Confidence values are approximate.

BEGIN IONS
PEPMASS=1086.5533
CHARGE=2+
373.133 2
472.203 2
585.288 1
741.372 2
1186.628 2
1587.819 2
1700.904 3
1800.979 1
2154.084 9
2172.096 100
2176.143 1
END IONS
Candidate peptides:
1. EGDAVIGVASSGLHSNGFSLVR (prob. 0.60)
2. other (prob. 0.40)
Peak assignments:
373.133 → b_4
472.203 → b_5
585.288 → b_6
741.372 → b_8
1186.628 → y_11
1587.819 → y_16
1700.904 → y_17
2172.096 → precursor

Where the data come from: Organism of origin: Mus musculus. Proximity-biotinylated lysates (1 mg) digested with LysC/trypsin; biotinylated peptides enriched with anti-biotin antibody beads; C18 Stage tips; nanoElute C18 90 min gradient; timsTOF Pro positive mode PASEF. Recorded for this sample: treatment: proximity-dependent biotinylation of Lima1 interactors; extract: anti-biotin antibody enrichment of biotinylated peptides. Protease used: trypsin. The mass spectrometer used for acquisition was timsTOF Pro. Fragment peaks have been charge-reduced to 1+ wherever their charge could be determined.